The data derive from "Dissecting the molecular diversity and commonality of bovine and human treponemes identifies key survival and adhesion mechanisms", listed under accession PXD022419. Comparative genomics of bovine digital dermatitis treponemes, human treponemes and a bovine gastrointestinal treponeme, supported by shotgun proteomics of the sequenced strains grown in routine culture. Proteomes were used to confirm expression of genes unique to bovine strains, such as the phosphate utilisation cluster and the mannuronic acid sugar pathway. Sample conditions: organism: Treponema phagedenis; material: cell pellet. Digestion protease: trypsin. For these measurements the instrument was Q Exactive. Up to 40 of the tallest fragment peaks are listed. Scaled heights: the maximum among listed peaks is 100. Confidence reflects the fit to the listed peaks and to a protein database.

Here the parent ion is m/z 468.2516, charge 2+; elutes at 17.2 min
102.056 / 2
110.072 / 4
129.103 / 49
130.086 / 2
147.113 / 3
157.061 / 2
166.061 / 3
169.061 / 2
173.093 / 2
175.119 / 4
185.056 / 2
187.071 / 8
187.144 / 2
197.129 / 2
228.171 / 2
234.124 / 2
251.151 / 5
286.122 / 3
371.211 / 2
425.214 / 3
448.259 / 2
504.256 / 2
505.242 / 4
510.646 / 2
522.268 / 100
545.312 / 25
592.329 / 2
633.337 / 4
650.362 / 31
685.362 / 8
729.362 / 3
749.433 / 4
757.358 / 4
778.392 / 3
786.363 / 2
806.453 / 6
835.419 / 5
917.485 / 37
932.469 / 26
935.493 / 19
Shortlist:
1. EGVKPSYR (confidence 99%)
Modifications: none | Calculated mass: 934.4872 Da | Cleavages seen: 6 of 7 | Protein: Transporter (FUT82_04500, A0A0B7GXT0) | Precursor neutral mass: 934.489 Da | Order not shown by the fragments: S6-Y7
Assignments:
mz,ion
175.119,y1
425.214,y3
522.268,y4
650.362,y5
749.433,y6
806.453,y7
187.071,b2
504.256,y4-18
505.242,y4-17
633.337,y5-17
169.061,b2-18
102.056,a1
935.493,parent
228.171,int. VK
Another precursor seems to contribute: LTAANPGGESETKK, 3+, precursor 468.25. Ions: y1 147.113, y5 592.329, y7 778.392, y8 835.419, y9 932.469